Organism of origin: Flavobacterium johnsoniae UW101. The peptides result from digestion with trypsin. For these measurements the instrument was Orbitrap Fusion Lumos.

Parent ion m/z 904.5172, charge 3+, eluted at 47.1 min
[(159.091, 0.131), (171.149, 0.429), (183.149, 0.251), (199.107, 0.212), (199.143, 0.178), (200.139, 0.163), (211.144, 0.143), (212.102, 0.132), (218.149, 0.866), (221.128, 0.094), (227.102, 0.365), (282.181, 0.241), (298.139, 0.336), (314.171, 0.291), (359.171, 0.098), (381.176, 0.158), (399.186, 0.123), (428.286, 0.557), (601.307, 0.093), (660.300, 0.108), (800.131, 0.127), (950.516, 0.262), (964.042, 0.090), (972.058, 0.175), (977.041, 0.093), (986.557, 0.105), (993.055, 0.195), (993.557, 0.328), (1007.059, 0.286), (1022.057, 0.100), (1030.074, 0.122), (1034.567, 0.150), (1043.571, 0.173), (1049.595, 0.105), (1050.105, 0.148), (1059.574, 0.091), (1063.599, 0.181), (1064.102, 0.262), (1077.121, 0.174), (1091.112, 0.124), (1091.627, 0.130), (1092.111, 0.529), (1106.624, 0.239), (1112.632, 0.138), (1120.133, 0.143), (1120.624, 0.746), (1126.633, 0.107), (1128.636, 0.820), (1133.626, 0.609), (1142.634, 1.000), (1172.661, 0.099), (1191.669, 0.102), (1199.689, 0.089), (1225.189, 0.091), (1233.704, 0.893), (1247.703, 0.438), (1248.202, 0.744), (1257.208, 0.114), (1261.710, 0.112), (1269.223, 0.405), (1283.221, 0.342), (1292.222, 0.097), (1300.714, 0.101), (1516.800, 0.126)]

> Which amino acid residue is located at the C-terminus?
That is lysine (K).

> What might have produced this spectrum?
1) VVDLALERYIQSERLNLLGTPLAK [0.99]

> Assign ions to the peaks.
171.149: a2, 183.149: internal-PL-CO, 199.107: internal-TP, 199.143: b2, 200.139: y2-H2O, 211.144: internal-PL, 218.149: y2, 282.181: internal-PLA, 314.171: b3, 428.286: y4, 800.131: y21+++, 950.516: b16++, 1007.059: b17++, 1059.574: b9, 1063.599: b18++, 1064.102: b18++ isotope, 1092.111: b19++, 1133.626: b20-H2O++, 1142.634: b20++, 1172.661: b10, 1199.689: y21++, 1247.703: b22++, 1248.202: y22-H2O++, 1257.208: y22++, 1283.221: b23++, 1300.714: b11, 1516.800: b13